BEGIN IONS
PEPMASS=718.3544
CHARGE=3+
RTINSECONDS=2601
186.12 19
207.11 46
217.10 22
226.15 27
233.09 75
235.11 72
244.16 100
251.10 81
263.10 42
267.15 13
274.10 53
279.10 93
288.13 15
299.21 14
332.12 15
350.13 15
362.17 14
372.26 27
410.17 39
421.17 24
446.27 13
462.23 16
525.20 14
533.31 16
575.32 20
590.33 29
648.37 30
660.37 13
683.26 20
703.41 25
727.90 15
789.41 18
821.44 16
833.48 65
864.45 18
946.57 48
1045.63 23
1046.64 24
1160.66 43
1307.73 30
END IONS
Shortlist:
- YDFSADFFDVLGKFEKPK | high, 99%
Modifications: none
Elemental formula: C104H145N21O29
Calculated mass: 2152.0517 Da
Backbone bonds with an ion: 11 of 17
Protein match: Acyl-CoA synthetase (AMP-forming)/AMP-acid ligase II-like protein (Fjoh_4782, A5FAI7)
Residues whose order the peaks leave open: Y1-D2, S4-D6, G12-K13, F14-E15, P17-K18
Peaks accounted for:
| m/z | ion |
|---|---|
| 244.16 | y2 |
| 372.26 | y3 |
| 648.37 | y5 |
| 833.48 | y7 |
| 946.57 | y8 |
| 1045.63 | y9 |
| 1160.66 | y10 |
| 1307.73 | y11 |
| 727.90 | y12^2 |
| 864.45 | y15^2 |
| 279.10 | b2 |
| 226.15 | y2-H2O |
| 251.10 | a2 |
| 186.12 | internal GK |
| 207.11 | internal FS-CO |
| 217.10 | internal FS-H2O |
| 235.11 | internal FS |
| 263.10 | internal DF |
| 274.10 | internal SAD |
| 299.21 | internal LGK |
| 332.12 | internal DFS-H2O |
| 350.13 | internal DFS |
| 362.17 | internal FDV |
| 410.17 | internal DFF |
| 421.17 | internal DFSA |
| 446.27 | internal LGKF |
| 462.23 | internal GKFE |
| 525.20 | internal DFFD |
| 533.31 | internal KFEK |
| 1046.64 | y9 13C |

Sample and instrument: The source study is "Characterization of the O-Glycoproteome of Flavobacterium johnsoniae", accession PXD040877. The sample under study is from Flavobacterium johnsoniae UW101. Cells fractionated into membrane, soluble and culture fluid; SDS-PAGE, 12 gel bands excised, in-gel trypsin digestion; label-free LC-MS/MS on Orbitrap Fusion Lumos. The sample: strain: UW101; material: soluble fraction; extract: SDS-PAGE gel bands, trypsin digest. Digest: trypsin. Mass spectrometer used: Orbitrap Fusion Lumos.